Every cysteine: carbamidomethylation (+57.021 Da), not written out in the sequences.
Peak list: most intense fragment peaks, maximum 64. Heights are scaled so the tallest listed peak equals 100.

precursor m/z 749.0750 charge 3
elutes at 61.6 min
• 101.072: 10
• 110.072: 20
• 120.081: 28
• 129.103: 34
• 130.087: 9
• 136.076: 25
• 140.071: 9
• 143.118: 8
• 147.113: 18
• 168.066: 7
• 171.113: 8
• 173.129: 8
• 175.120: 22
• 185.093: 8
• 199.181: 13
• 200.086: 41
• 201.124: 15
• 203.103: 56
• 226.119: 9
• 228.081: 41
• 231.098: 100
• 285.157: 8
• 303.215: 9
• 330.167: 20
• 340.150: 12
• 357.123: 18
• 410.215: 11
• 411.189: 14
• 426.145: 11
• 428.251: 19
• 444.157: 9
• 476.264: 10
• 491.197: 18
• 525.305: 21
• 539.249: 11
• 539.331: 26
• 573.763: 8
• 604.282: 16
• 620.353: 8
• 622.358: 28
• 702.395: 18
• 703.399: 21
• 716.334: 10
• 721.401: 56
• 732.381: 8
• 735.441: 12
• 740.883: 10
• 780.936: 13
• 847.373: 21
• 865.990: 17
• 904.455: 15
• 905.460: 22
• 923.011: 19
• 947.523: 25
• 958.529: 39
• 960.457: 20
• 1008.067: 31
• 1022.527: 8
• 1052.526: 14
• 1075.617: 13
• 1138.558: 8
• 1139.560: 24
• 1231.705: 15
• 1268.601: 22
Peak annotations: 147.113: y1 +K, 428.251: y4 +PPS, 525.305: y5 +P, 622.358: y6 +P, 735.441: y7 +L, 947.523: y9 +PD, 1075.617: y10 +K, 1231.705: y12 +GV, 780.936: y15^2 +ESL, 865.990: y17^2 +GI, 923.011: y18^2 +N, 958.529: y19^2 +A, 1008.067: y20^2 +V, 231.098: b2 +TE, 330.167: b3 +V, 129.103: y1-18, 130.087: y1-17, 203.103: a2, 285.157: internal-VAN
Peptide: TEVANGIESLGVKPDLPPPPSK
Confidence: 99%
Modifications: none; Elemental formula: C100H165N25O33; Mass error: +1.3 ppm; Explained intensity: 40%; Backbone bonds with an ion: 13 of 21; Source protein: Host cell factor 1 (HCFC1, P51610); Observed mass: 2244.203 Da

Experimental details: Derived from Homo sapiens. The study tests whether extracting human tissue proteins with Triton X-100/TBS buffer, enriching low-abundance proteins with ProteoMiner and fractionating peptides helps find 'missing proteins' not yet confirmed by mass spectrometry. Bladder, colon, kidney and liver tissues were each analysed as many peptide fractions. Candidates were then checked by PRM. Sample conditions: material: bladder tissue; method: LC-MS/MS, Q Exactive HF. Fragmentation = HCD.